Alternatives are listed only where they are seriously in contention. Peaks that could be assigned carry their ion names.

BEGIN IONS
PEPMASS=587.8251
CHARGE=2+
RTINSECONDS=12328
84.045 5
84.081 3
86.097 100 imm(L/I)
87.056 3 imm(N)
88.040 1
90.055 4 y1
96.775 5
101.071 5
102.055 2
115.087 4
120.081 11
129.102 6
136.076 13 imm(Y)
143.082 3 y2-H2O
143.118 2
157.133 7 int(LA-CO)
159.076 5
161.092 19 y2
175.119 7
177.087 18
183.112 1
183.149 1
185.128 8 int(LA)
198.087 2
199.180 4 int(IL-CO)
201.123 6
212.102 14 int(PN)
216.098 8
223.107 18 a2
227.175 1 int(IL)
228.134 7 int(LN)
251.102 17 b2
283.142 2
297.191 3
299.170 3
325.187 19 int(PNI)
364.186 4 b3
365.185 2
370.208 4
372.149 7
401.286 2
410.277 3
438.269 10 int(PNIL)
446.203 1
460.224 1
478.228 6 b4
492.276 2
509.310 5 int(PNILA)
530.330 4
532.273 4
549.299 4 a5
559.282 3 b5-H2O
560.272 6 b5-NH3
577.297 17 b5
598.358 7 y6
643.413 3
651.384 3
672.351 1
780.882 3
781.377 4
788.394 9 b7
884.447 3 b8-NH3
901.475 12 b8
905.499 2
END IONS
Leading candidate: SYLNVPNILAA
Certainty: firm
Modifications: none; Elemental formula: C54H87N13O16; Theoretical neutral mass: 1173.6394 Da; Error: -3.2 ppm; Explained intensity: 69%; Backbone bonds with an ion: 8 of 10; Precursor neutral mass: 1173.636 Da; Stretches of unproven order: S1-Y2, P6-N7

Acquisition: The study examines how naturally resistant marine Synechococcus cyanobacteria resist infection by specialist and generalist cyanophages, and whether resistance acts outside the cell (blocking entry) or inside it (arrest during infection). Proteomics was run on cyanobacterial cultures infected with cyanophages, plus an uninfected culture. Sample details: organism: Synechococcus; treatment: cyanophage infection. Peptides were produced with trypsin as the protease. Acquired on Q Exactive with HCD.